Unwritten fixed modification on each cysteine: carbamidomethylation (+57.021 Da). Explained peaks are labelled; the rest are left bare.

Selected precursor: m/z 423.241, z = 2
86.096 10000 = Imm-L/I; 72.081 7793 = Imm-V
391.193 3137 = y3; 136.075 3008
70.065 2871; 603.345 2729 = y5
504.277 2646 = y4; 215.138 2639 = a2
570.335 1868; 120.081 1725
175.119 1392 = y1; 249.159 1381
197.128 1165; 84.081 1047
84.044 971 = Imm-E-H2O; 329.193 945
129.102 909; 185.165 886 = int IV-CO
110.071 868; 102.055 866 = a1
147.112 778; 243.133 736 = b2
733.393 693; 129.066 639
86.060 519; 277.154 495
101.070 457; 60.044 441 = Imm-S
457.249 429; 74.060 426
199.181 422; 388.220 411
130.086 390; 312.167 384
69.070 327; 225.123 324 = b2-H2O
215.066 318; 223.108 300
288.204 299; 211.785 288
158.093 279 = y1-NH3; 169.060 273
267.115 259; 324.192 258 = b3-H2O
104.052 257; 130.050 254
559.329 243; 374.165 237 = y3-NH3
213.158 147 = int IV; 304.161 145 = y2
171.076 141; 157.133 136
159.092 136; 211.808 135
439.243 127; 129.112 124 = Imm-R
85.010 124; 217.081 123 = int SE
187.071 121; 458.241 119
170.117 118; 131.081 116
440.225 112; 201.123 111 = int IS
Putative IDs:
#1 EIVISER - firm, 99%
Bond coverage: 5 of 6 | Protein match: Versican core protein (VCAN, P13611) | Protein positions: 1905-1911 | Protein's organism: Homo sapiens | Order not fixed by the main ion series: E1-I2

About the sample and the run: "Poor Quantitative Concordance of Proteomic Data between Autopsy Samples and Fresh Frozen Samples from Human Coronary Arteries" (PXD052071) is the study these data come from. organism=Homo sapiens. Recorded for this sample: material: left anterior descending coronary artery, proximal segment. Cleavage enzyme: trypsin. Tandem mass spectra were obtained on Q Exactive HF by means of HCD fragmentation.